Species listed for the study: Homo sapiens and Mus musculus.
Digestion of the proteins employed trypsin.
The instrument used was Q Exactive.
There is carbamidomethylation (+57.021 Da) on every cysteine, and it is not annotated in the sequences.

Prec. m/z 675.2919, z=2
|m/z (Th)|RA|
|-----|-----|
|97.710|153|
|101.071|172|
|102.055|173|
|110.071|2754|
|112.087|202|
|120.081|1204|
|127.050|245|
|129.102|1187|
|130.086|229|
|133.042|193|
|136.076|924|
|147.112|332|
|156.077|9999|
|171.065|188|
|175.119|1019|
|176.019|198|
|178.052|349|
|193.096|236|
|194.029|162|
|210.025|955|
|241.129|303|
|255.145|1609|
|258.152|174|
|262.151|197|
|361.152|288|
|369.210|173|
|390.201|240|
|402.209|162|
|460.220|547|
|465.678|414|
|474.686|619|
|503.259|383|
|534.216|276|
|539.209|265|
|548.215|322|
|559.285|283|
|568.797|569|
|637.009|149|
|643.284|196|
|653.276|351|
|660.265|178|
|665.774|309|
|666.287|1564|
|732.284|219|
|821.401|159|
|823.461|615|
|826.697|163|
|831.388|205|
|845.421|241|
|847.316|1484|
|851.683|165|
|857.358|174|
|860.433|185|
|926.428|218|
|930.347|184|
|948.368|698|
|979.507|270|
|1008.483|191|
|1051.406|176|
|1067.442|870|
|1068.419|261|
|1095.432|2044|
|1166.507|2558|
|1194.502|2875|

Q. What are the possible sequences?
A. TRCGPCN[Deamidated]TFVH
Estimated probability: 99%

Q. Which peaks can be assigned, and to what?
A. 110.071 = imm H, 112.087 = imm R-NH3, 120.081 = imm F, 133.042 = imm C(cam), 156.077 = y1, 241.129 = b2-NH3, 255.145 = y2, 258.152 = b2, 402.209 = y3, 465.678 = b8-H2O++, 474.686 = b8++, 503.259 = y4, 539.209 = b9-H2O++, 548.215 = b9++, 666.287 = precursor-H2O++, 732.284 = b6, 847.316 = b7, 857.358 = y7-H2O, 930.347 = b8-H2O, 948.368 = b8, 1067.442 = a9, 1095.432 = b9, 1166.507 = a10, 1194.502 = b10

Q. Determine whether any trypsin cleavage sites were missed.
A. 1, on the C-terminal side of R2.

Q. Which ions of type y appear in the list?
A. y1, y2, y3 and y4.

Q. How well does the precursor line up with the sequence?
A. m/z (calc) = 675.2899; error = +3.0 ppm.

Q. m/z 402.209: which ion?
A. The peak at m/z 402.209 is y3: the last 3 residues (FVH), charge 1+.